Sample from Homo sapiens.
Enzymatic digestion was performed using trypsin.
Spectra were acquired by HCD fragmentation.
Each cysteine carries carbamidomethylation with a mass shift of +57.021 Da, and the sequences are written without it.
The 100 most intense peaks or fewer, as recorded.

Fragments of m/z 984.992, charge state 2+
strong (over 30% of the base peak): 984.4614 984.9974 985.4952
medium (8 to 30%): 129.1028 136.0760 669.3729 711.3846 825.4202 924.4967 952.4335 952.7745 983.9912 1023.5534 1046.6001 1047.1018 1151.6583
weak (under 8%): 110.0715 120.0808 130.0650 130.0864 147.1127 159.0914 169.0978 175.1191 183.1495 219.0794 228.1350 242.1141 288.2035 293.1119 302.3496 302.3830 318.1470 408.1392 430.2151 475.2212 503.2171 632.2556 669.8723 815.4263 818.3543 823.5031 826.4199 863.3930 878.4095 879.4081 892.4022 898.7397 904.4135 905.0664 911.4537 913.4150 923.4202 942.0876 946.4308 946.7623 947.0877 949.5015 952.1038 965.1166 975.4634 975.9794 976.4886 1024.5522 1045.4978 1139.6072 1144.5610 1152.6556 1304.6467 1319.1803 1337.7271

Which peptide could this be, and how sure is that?
#1 (pyro)-QLDYEWKVVNPYYLR [99%]

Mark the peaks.
985.00 is prec²⁺ | 985.50 is prec²⁺+i | 1023.55 is y8 | 136.08 is immonium Y | 924.50 is y7 | 825.42 is y6 | 711.38 is y5 | 1151.66 is y9 | 669.37 is y10²⁺ | 175.12 is y1 | 1045.50 is b8 | 475.22 is a4 | 815.43 is y12²⁺ | 632.26 is b5 | 503.22 is b4 | 946.43 is b7 | 1152.66 is y9+i | 159.09 is immonium W | 293.11 is int YE | 669.87 is y10²⁺+i | 1337.73 is y10 | 1024.55 is y8+i | 408.14 is int DYE | 1144.56 is b9 | 288.20 is y2 | 826.42 is y6+i

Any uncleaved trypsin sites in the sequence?
1, namely after K7.